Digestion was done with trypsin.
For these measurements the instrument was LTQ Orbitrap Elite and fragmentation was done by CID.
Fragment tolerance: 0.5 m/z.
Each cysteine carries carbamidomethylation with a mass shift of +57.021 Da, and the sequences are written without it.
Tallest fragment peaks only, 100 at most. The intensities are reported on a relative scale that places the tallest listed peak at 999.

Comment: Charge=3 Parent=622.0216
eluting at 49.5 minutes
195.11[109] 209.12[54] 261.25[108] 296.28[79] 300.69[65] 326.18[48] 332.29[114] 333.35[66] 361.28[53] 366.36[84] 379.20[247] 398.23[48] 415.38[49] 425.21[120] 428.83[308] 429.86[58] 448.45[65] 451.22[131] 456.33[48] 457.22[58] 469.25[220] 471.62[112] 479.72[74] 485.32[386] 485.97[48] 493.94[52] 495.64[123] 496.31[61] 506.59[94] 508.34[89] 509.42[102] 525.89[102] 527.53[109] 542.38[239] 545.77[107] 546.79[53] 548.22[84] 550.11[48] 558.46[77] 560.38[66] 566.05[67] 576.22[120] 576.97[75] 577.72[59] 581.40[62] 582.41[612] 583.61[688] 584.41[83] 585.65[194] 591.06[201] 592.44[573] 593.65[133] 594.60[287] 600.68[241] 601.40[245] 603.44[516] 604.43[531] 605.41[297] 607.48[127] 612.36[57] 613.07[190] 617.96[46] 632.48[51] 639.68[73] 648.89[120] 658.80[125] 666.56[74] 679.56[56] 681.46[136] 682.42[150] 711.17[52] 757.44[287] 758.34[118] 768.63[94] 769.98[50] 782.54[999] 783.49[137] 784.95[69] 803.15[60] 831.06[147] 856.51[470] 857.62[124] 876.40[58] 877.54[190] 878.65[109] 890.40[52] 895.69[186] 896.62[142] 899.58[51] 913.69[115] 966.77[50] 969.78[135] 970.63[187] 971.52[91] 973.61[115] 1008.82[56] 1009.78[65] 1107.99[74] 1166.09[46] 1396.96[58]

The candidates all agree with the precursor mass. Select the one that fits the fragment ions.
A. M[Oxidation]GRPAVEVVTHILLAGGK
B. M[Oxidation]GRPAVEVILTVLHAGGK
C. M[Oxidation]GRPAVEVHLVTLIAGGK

Option B, M[Oxidation]GRPAVEVILTVLHAGGK. Matched b and y ion counts: 11 for A, 19 for B and 13 for C.

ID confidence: 99%
Marked peaks: y3 (261.25), y4 (332.29), b3 (361.28), b7++ (379.20), b8++ (428.83), y9++ (448.45), y5-H2O (451.22), y5 (469.25), b9++ (485.32), y6 (582.41), b11-H2O++ (583.61), b11++ (592.44), y7 (681.46), b7 (757.44), b7 iso1 (758.34), y8 (782.54), y8 iso1 (783.49), b8 (856.51), b8 iso1 (857.62), y9 (895.69), y10 (1008.82)